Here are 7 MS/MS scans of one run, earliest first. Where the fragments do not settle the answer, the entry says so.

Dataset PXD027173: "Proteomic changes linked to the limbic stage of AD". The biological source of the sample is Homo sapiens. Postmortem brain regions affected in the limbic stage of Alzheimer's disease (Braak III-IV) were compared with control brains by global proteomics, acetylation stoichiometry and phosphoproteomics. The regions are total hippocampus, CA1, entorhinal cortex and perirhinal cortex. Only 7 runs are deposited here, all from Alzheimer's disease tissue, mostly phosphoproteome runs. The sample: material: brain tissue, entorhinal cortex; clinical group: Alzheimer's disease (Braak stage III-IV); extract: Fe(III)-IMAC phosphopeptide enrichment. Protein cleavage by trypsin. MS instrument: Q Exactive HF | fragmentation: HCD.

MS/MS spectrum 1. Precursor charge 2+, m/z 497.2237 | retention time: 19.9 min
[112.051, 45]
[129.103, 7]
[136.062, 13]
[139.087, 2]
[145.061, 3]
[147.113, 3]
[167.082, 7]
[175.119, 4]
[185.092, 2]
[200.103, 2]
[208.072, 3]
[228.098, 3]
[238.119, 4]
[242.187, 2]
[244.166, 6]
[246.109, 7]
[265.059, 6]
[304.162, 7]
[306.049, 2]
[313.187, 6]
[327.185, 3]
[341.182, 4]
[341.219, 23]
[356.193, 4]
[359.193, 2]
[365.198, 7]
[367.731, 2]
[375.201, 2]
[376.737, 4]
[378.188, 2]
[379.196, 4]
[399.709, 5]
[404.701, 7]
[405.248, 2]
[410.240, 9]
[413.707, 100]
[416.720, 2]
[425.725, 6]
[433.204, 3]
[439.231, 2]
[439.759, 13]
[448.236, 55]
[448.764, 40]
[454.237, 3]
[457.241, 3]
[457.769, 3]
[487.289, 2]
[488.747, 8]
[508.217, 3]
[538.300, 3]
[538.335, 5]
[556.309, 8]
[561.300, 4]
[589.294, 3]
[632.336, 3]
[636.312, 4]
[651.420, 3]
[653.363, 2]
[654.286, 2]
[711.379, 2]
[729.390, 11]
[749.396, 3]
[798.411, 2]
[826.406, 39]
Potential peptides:
  PS(+79.97)PAKEER: near certain
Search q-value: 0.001
Protein match: Paralemmin-1 (PALM, O75781)
Neutral mass: 992.433 Da
Fragment annotation:
mz,ion
167.082,b2-H3PO4
175.119,y1
265.059,b2
304.162,y2
356.193,y6-H2O^2
365.198,y6^2
399.709,y7-H3PO4^2
433.204,y3
448.236,precursor-H3PO4^2
561.300,y4
632.336,y5
711.379,y6-H2O
729.390,y6
798.411,y7-H3PO4

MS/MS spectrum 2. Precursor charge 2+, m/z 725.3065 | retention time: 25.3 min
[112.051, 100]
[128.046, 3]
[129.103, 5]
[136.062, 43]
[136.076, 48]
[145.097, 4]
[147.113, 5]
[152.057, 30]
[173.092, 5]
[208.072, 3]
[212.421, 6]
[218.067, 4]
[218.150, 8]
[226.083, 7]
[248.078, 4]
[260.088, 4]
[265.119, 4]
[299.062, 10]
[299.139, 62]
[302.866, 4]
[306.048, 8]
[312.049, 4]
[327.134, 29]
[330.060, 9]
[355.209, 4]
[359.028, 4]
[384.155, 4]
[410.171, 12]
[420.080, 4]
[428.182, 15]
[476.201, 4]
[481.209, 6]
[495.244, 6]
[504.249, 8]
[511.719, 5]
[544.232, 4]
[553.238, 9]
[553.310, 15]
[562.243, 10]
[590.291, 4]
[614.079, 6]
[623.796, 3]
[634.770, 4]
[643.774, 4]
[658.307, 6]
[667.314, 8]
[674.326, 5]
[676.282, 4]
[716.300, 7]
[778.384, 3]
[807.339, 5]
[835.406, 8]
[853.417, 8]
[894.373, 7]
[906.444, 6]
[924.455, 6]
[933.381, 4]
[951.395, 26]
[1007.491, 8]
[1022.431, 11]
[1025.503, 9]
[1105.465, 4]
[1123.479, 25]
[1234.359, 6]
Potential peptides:
  YYTAGSSS(+79.97)PTHAK: likely
  YYTAGSS(+79.97)SPTHAK: long shot
The peaks do not settle the modification site.
Protein match: Claudin-11 (CLDN11, O75508)
Neutral mass: 1448.598 Da
Fragment annotation, taking the likeliest candidate:
mz,ion
129.103,y1-H2O
136.076,Imm-Y
145.097,TA-CO internal
147.113,y1
173.092,TA internal
218.150,y2
265.119,YT internal
299.139,a2
327.134,b2
355.209,y3
410.171,b3-H2O
428.182,b3
476.201,y9^2
481.209,b4-H2O
511.719,y10^2
553.238,y11-H2O^2
553.310,y5
562.243,y11^2
634.770,y12-H2O^2
643.774,y12^2
716.300,precursor-H2O^2
807.339,y7
853.417,y9-H3PO4
894.373,y8
924.455,y10-H3PO4
933.381,y9-H2O
951.395,y9
1022.431,y10
1025.503,y11-H3PO4
1105.465,y11-H2O
1123.479,y11

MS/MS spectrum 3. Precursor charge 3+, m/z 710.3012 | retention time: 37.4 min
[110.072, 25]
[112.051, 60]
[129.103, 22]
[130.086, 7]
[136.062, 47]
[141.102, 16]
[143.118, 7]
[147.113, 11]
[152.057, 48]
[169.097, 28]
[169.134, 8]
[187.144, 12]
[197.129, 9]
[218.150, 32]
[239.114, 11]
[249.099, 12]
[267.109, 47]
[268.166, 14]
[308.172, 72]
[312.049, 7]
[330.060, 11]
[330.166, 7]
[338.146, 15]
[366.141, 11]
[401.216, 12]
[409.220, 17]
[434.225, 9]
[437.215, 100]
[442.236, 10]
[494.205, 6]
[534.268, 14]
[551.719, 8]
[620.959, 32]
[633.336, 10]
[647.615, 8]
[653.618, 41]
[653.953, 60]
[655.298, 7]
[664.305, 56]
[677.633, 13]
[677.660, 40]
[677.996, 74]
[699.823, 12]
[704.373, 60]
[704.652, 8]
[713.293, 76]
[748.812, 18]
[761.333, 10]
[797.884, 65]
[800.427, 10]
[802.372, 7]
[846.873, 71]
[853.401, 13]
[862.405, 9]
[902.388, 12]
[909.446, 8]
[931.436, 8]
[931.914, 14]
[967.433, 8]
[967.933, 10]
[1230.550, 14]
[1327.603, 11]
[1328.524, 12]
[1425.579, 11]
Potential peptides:
  PAMETAAEENTEQS(+79.97)QERK: toss-up
  PAMETAAEENT(+79.97)EQSQERK: long shot
The peaks do not settle the modification site.
Neutral mass: 2127.882 Da
Fragment annotation, taking the likeliest candidate:
mz,ion
129.103,y1-H2O
130.086,y1-NH3
141.102,a2
147.113,y1
169.097,b2
677.633,precursor-H3PO4^3
931.914,y16-H3PO4^2
967.433,y17-H3PO4^2
967.933,y17-H3PO4^2+i
1230.550,y10-H3PO4
1328.524,y10

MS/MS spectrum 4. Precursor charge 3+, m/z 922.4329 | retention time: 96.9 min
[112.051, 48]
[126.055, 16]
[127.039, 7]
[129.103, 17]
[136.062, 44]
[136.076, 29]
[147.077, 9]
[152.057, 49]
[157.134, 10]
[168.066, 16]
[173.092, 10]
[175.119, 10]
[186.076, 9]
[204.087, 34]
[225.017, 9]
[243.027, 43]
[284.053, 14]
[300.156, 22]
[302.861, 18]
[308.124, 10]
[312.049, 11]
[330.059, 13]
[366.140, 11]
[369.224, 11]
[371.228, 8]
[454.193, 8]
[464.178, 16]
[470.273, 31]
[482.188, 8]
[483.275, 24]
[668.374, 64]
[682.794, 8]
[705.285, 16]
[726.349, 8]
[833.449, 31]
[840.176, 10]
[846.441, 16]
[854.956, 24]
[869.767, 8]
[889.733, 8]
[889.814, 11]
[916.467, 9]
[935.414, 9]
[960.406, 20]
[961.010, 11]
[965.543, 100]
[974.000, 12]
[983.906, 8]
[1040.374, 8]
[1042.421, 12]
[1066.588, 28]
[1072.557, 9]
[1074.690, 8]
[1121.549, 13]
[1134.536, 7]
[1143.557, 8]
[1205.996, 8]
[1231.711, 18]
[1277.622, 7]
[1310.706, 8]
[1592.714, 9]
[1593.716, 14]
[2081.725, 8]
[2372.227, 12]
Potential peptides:
  SGYSSPGS(+79.97)PGTPGSRSRTPSLPTPPTR as its M+1 isotope: toss-up
  SGYSSPGSPGT(+79.97)PGSRSRTPSLPTPPTR as its M+1 isotope: long shot
  SGYSS(+79.97)PGSPGTPGSRSRTPSLPTPPTR as its M+1 isotope: long shot
The peaks do not settle the modification site.
Neutral mass: 2764.277 Da (M+1 peak)
Fragment annotation, taking the likeliest candidate:
mz,ion
136.076,Imm-Y
175.119,y1
308.124,b3
454.193,a5
464.178,b5-H2O
470.273,y4
482.188,b5
483.275,y9^2
668.374,y6
705.285,b8-H3PO4
960.406,b11-H3PO4
965.543,y9
1040.374,b11-H2O
1066.588,y10

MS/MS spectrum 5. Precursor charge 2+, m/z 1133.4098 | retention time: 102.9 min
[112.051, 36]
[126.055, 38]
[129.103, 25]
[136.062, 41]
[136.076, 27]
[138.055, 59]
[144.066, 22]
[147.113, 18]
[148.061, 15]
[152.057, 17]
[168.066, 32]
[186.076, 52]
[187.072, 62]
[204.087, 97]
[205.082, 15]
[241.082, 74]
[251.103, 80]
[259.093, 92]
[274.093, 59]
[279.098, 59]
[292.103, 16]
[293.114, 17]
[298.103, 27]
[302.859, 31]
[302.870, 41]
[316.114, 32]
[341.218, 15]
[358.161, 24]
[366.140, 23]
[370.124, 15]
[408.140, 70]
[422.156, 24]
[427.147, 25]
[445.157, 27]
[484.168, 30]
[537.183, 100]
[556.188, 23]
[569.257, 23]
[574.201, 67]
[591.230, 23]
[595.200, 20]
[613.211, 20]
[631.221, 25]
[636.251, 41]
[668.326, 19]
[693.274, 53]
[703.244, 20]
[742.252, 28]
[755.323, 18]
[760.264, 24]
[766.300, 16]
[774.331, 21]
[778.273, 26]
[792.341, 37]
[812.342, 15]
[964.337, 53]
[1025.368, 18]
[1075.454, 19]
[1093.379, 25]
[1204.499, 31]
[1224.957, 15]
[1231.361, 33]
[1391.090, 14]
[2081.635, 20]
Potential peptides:
  DYEEVGVDS(+79.97)VEGEGEEEGEE: near certain
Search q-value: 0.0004
Neutral mass: 2264.805 Da
Fragment annotation:
mz,ion
136.076,Imm-Y
148.061,y1
187.072,EG internal
251.103,a2
259.093,y2-H2O
279.098,b2
293.114,YE internal
316.114,y3-H2O
358.161,EEV internal
408.140,b3
422.156,YEE internal
445.157,y4-H2O
537.183,b4
574.201,y5-H2O
636.251,b5
693.274,b6
703.244,y6-H2O
760.264,y7-H2O
774.331,b7-H2O
778.273,y7
792.341,b7
964.337,y9
1075.454,b10-H3PO4
1093.379,y10
1204.499,b11-H3PO4

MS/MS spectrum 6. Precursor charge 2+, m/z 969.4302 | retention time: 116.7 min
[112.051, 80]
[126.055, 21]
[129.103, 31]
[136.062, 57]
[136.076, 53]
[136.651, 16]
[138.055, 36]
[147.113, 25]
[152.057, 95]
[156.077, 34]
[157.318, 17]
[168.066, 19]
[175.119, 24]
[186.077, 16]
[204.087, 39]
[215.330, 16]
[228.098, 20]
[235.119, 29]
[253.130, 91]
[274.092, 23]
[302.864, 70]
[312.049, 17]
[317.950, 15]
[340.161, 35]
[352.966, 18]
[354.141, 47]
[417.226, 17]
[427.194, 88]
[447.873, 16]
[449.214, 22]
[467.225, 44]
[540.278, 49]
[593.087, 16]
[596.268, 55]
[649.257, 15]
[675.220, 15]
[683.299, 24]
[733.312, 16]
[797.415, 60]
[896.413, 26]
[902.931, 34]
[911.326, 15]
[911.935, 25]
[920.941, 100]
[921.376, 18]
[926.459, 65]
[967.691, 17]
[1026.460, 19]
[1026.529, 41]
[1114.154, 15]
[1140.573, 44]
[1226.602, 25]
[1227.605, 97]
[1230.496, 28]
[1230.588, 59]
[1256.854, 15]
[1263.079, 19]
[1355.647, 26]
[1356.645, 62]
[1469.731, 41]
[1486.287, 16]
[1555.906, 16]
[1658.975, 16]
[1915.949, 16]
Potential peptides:
  S(+79.97)SAGSLESNVEGSIISSPH: toss-up
  SSAGS(+79.97)LESNVEGSIISSPH: long shot
  SS(+79.97)AGSLESNVEGSIISSPH: long shot
The peaks do not settle the modification site.
Protein match: Isoform 3 of IQ motif and SEC7 domain-containing protein 1 (IQSEC1, Q6DN90-3)
Neutral mass: 1936.846 Da
Fragment annotation, taking the likeliest candidate:
mz,ion
156.077,y1
228.098,b3-H3PO4
235.119,y2-H2O
253.130,y2
340.161,y3
427.194,y4
540.278,y5
797.415,y8
926.459,y9
1226.602,y12
1355.647,y13

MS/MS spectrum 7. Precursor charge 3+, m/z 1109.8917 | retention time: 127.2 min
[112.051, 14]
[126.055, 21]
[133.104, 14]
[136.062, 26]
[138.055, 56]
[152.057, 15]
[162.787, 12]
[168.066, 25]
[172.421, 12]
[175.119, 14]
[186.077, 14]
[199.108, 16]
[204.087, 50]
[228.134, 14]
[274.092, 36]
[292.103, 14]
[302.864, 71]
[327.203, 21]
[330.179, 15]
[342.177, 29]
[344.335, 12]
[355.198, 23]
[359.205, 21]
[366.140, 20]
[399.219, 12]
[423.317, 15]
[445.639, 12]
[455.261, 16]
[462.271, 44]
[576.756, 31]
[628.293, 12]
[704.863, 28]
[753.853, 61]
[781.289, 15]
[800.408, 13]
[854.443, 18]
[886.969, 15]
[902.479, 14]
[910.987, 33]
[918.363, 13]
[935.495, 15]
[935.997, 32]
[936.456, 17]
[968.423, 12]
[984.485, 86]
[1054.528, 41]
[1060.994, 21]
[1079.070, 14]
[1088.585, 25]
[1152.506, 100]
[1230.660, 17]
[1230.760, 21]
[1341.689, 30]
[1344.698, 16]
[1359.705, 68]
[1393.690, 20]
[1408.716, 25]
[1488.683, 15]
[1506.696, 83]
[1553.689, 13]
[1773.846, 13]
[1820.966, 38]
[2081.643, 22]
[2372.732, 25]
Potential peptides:
  LNNLSPAPHLASGSPPPGLPSGLPSGLQSGS(+79.97)PSR as its M+1 isotope: toss-up
  LNNLSPAPHLASGSPPPGLPSGLPSGLQS(+79.97)GSPSR as its M+1 isotope: long shot
The peaks do not settle the modification site.
Protein match: SRC kinase signaling inhibitor 1 (SRCIN1, Q9C0H9)
Neutral mass: 3326.653 Da (M+1 peak)
Fragment annotation, taking the likeliest candidate:
mz,ion
175.119,y1
228.134,b2
342.177,b3
355.198,GLPS internal
359.205,y3
455.261,b4
462.271,PPPGL internal
576.756,y11^2
704.863,y15-H3PO4^2
753.853,y15^2
781.289,y7-NH3
854.443,b18^2
886.969,y19-H3PO4^2
902.479,b19-NH3^2
910.987,b19^2
935.495,y20-H3PO4^2
935.997,y20-H3PO4^2+i
968.423,y9
984.485,y20^2
1054.528,y11-H3PO4
1079.070,b23-H2O^2
1152.506,y11
1341.689,b14-H2O
1359.705,b14
1408.716,y15-H3PO4
1488.683,y15-H2O
1506.696,y15
1773.846,y18
1820.966,b19